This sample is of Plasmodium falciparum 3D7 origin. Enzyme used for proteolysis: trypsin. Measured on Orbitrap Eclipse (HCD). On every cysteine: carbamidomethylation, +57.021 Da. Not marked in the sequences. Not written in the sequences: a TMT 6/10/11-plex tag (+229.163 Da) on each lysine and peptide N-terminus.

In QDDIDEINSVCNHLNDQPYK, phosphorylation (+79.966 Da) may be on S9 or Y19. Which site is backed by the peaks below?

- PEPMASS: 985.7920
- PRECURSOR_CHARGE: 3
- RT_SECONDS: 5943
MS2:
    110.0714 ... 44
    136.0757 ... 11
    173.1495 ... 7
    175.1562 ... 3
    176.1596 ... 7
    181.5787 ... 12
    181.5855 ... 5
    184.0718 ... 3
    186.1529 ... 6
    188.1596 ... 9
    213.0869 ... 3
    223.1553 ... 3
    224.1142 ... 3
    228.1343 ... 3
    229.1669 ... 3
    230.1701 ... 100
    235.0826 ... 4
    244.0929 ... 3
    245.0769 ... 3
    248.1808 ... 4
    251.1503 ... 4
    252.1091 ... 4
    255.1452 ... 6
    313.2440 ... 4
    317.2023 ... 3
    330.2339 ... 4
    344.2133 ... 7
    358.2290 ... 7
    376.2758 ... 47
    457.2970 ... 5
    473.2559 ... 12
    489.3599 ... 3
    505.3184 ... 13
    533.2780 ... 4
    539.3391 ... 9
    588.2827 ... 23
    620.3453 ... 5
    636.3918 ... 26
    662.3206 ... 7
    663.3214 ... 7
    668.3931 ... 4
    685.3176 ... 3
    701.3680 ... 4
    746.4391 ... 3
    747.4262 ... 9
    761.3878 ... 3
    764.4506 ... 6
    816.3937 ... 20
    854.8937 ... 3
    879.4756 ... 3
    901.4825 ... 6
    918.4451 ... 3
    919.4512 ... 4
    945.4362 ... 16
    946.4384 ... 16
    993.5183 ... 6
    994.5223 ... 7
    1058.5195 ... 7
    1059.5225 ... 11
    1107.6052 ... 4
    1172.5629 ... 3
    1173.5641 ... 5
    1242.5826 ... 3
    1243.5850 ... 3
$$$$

Take y2 at 539.3391, y3 at 636.3918 and y4 at 764.4506: this evidence fits S9 and not Y19. The modified site is S9, giving QDDIDEINS[+79.9663]VCNHLNDQPYK.

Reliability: 0.99
Assigned peaks: Imm-H at 110.0714 | Imm-Y at 136.0757 | internal-HL-CO at 223.1553 | internal-NH-CO at 224.1142 | internal-IN at 228.1343 | tag ion at 230.1701 | internal-DQ at 244.0929 | internal-DE at 245.0769 | internal-HL at 251.1503 | internal-NH at 252.1091 | a1 at 330.2339 | b1 at 358.2290 | y1 at 376.2758 | b2 at 473.2559 | y2 at 539.3391 | b3 at 588.2827 | y3 at 636.3918 | b4 at 701.3680 | y4-H2O at 746.4391 | y4-NH3 at 747.4262 | y4 at 764.4506 | b5 at 816.3937 | y5 at 879.4756 | b6 at 945.4362 | b6 M+1 at 946.4384 | y6 at 993.5183 | y6 M+1 at 994.5223 | b7 at 1058.5195 | b8 at 1172.5629